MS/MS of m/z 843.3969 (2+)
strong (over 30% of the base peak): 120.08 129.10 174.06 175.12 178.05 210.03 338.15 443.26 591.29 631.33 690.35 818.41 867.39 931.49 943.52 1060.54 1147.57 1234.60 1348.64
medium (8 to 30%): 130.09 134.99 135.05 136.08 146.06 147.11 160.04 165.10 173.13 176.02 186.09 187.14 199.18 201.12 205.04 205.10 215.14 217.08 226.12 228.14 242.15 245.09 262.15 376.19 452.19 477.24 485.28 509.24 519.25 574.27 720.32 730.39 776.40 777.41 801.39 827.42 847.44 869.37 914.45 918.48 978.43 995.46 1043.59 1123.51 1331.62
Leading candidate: FW[+3.9949]NSSELQVNTNSR
Certainty: high, 90%
Calculated mass: 1684.7805 Da; Precursor error: -0.7 ppm; Explained intensity: 49%; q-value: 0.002; Organism: Saccharomyces cerevisiae; Neutral mass: 1684.779 Da
Annotation:
| m/z | ion |
|---|---|
| 120.08 | imm. F |
| 175.12 | y1 |
| 217.08 | internal SE |
| 228.14 | internal QV |
| 242.15 | internal LQ |
| 262.15 | y2 |
| 338.15 | b2 |
| 376.19 | y3 |
| 452.19 | b3 |
| 477.24 | y4 |
| 591.29 | y5 |
| 690.35 | y6 |
| 801.39 | y7-17 |
| 818.41 | y7 |
| 931.49 | y8 |
| 978.43 | b8-18 |
| 1060.54 | y9 |
| 1147.57 | y10 |
| 1234.60 | y11 |
| 1331.62 | y12-17 |
| 1348.64 | y12 |

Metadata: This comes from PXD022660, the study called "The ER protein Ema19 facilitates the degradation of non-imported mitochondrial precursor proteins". The study's record names Chlamydomonas reinhardtii and Saccharomyces cerevisiae. Yeast grown in full glucose medium, glass-bead lysis, GFP-Trap pull-down, on-bead trypsin digest, C18 stage tips; 30 cm C18 column, 90 min gradient, Q Exactive HF, data-dependent top15 HCD. Sample details: material: cell lysate; medium: full medium with 2% glucose; extract: GFP-Trap co-immunoprecipitation, on-bead tryptic digest. Proteins were proteolysed with trypsin. Measurements were performed with Q Exactive HF as the instrument. Peaks come from MaxQuant's processed lists, in which most multiply charged fragments are given as 1+.